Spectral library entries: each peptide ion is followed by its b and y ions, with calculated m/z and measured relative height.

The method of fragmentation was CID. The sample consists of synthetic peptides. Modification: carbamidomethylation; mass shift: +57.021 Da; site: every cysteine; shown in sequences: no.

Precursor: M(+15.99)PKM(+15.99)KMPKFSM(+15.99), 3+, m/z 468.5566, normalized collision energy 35
peak_mz = 166.05, abundance = 71, assignment = y1
peak_mz = 245.10, abundance = 36, assignment = b2
peak_mz = 253.09, abundance = 18, assignment = y2
peak_mz = 260.62, abundance = 18, assignment = b4 2+
peak_mz = 313.15, abundance = 161, assignment = y5 2+
peak_mz = 324.66, abundance = 71, assignment = b5 2+
peak_mz = 373.19, abundance = 36, assignment = b3
peak_mz = 378.67, abundance = 143, assignment = y6 2+
peak_mz = 390.18, abundance = 767, assignment = b6 2+
peak_mz = 400.15, abundance = 36, assignment = y3
peak_mz = 438.71, abundance = 71, assignment = b7 2+
peak_mz = 442.72, abundance = 36, assignment = y7 2+
peak_mz = 502.76, abundance = 18, assignment = b8 2+
peak_mz = 516.24, abundance = 71, assignment = y8 2+
peak_mz = 528.25, abundance = 36, assignment = y4
peak_mz = 576.29, abundance = 36, assignment = b9 2+
peak_mz = 580.29, abundance = 71, assignment = y9 2+
peak_mz = 619.81, abundance = 125, assignment = b10 2+
peak_mz = 625.30, abundance = 999, assignment = y5
peak_mz = 628.81, abundance = 143, assignment = y10 2+
peak_mz = 648.32, abundance = 125, assignment = b5
peak_mz = 756.34, abundance = 54, assignment = y6
peak_mz = 779.36, abundance = 18, assignment = b6

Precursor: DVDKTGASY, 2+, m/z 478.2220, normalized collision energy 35
peak_mz = 182.08, abundance = 200, assignment = y1
peak_mz = 215.10, abundance = 280, assignment = b2
peak_mz = 269.11, abundance = 90, assignment = y2
peak_mz = 330.13, abundance = 50, assignment = b3
peak_mz = 340.15, abundance = 10, assignment = y3
peak_mz = 387.69, abundance = 70, assignment = b8 2+
peak_mz = 397.17, abundance = 30, assignment = y4
peak_mz = 420.71, abundance = 10, assignment = y8 2+
peak_mz = 458.22, abundance = 50, assignment = b4
peak_mz = 498.22, abundance = 70, assignment = y5
peak_mz = 559.27, abundance = 20, assignment = b5
peak_mz = 616.29, abundance = 20, assignment = b6
peak_mz = 626.31, abundance = 80, assignment = y6
peak_mz = 687.33, abundance = 110, assignment = b7
peak_mz = 741.34, abundance = 999, assignment = y7
peak_mz = 774.36, abundance = 200, assignment = b8

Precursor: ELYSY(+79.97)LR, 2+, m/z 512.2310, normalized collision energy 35
peak_mz = 175.12, abundance = 40, assignment = y1
peak_mz = 243.13, abundance = 60, assignment = b2
peak_mz = 288.20, abundance = 190, assignment = y2
peak_mz = 391.17, abundance = 999, assignment = y5 2+
peak_mz = 406.20, abundance = 30, assignment = b3
peak_mz = 493.23, abundance = 10, assignment = b4
peak_mz = 531.23, abundance = 220, assignment = y3
peak_mz = 618.26, abundance = 549, assignment = y4
peak_mz = 781.33, abundance = 220, assignment = y5

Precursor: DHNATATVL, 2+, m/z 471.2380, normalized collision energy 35
peak_mz = 231.17, abundance = 77, assignment = y2
peak_mz = 332.22, abundance = 26, assignment = y3
peak_mz = 356.16, abundance = 26, assignment = b7 2+
peak_mz = 403.26, abundance = 26, assignment = y4
peak_mz = 405.69, abundance = 999, assignment = b8 2+
peak_mz = 539.22, abundance = 26, assignment = b5
peak_mz = 610.26, abundance = 64, assignment = b6
peak_mz = 711.31, abundance = 192, assignment = b7
peak_mz = 810.37, abundance = 282, assignment = b8

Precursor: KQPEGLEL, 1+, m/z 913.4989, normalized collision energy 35
peak_mz = 483.26, abundance = 40, assignment = b4
peak_mz = 540.28, abundance = 10, assignment = b5
peak_mz = 653.36, abundance = 100, assignment = b6
peak_mz = 657.35, abundance = 999, assignment = y6
peak_mz = 782.40, abundance = 190, assignment = b7
peak_mz = 785.40, abundance = 70, assignment = y7

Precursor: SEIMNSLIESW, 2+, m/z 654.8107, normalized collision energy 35
peak_mz = 205.10, abundance = 478, assignment = y1
peak_mz = 217.08, abundance = 174, assignment = b2
peak_mz = 292.13, abundance = 304, assignment = y2
peak_mz = 330.17, abundance = 217, assignment = b3
peak_mz = 421.17, abundance = 652, assignment = y3
peak_mz = 461.21, abundance = 217, assignment = b4
peak_mz = 534.26, abundance = 999, assignment = y4
peak_mz = 575.25, abundance = 434, assignment = b5
peak_mz = 647.34, abundance = 174, assignment = y5
peak_mz = 734.37, abundance = 261, assignment = y6
peak_mz = 775.37, abundance = 434, assignment = b7
peak_mz = 848.41, abundance = 348, assignment = y7
peak_mz = 888.45, abundance = 608, assignment = b8
peak_mz = 979.46, abundance = 174, assignment = y8
peak_mz = 1017.49, abundance = 348, assignment = b9
peak_mz = 1092.54, abundance = 43, assignment = y9
peak_mz = 1104.52, abundance = 825, assignment = b10

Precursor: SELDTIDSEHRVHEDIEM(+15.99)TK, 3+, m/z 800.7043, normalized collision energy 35
peak_mz = 330.17, abundance = 62, assignment = b3
peak_mz = 395.20, abundance = 136, assignment = y3
peak_mz = 441.20, abundance = 25, assignment = y7 2+
peak_mz = 445.19, abundance = 123, assignment = b4
peak_mz = 509.73, abundance = 136, assignment = y8 2+
peak_mz = 524.24, abundance = 37, assignment = y4
peak_mz = 546.24, abundance = 136, assignment = b5
peak_mz = 559.26, abundance = 37, assignment = y9 2+
peak_mz = 564.25, abundance = 12, assignment = b10 2+
peak_mz = 637.32, abundance = 468, assignment = y5
peak_mz = 642.30, abundance = 197, assignment = b11 2+
peak_mz = 659.32, abundance = 111, assignment = b6
peak_mz = 691.83, abundance = 160, assignment = b12 2+
peak_mz = 705.84, abundance = 370, assignment = y11 2+
peak_mz = 752.35, abundance = 86, assignment = y6
peak_mz = 760.36, abundance = 284, assignment = b13 2+
peak_mz = 770.36, abundance = 210, assignment = y12 2+
peak_mz = 774.35, abundance = 247, assignment = b7
peak_mz = 813.88, abundance = 592, assignment = y13 2+
peak_mz = 824.88, abundance = 111, assignment = b14 2+
peak_mz = 871.39, abundance = 999, assignment = y14 2+
peak_mz = 881.39, abundance = 222, assignment = y7
peak_mz = 882.40, abundance = 567, assignment = b15 2+
peak_mz = 927.94, abundance = 629, assignment = y15 2+
peak_mz = 938.94, abundance = 62, assignment = b16 2+
peak_mz = 978.46, abundance = 678, assignment = y16 2+
peak_mz = 990.43, abundance = 99, assignment = b9
peak_mz = 1003.46, abundance = 308, assignment = b17 2+
peak_mz = 1018.45, abundance = 234, assignment = y8
peak_mz = 1035.97, abundance = 913, assignment = y17 2+
peak_mz = 1076.98, abundance = 74, assignment = b18 2+
peak_mz = 1092.52, abundance = 678, assignment = y18 2+
peak_mz = 1117.52, abundance = 37, assignment = y9
peak_mz = 1127.49, abundance = 123, assignment = b10
peak_mz = 1157.04, abundance = 12, assignment = y19 2+
peak_mz = 1273.62, abundance = 49, assignment = y10
peak_mz = 1283.59, abundance = 74, assignment = b11
peak_mz = 1382.65, abundance = 25, assignment = b12

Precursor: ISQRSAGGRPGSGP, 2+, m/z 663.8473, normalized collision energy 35
peak_mz = 378.19, abundance = 45, assignment = y9 2+
peak_mz = 414.20, abundance = 590, assignment = y5
peak_mz = 457.25, abundance = 363, assignment = b9 2+
peak_mz = 485.28, abundance = 272, assignment = b4
peak_mz = 499.76, abundance = 114, assignment = y11 2+
peak_mz = 505.78, abundance = 23, assignment = b10 2+
peak_mz = 534.29, abundance = 91, assignment = b11 2+
peak_mz = 563.79, abundance = 227, assignment = y12 2+
peak_mz = 570.30, abundance = 68, assignment = y6
peak_mz = 572.32, abundance = 68, assignment = b5
peak_mz = 577.80, abundance = 182, assignment = b12 2+
peak_mz = 606.32, abundance = 431, assignment = b13 2+
peak_mz = 607.31, abundance = 114, assignment = y13 2+
peak_mz = 627.32, abundance = 182, assignment = y7
peak_mz = 643.35, abundance = 204, assignment = b6
peak_mz = 684.34, abundance = 454, assignment = y8
peak_mz = 700.37, abundance = 91, assignment = b7
peak_mz = 755.38, abundance = 363, assignment = y9
peak_mz = 757.40, abundance = 114, assignment = b8
peak_mz = 842.41, abundance = 999, assignment = y10
peak_mz = 913.50, abundance = 182, assignment = b9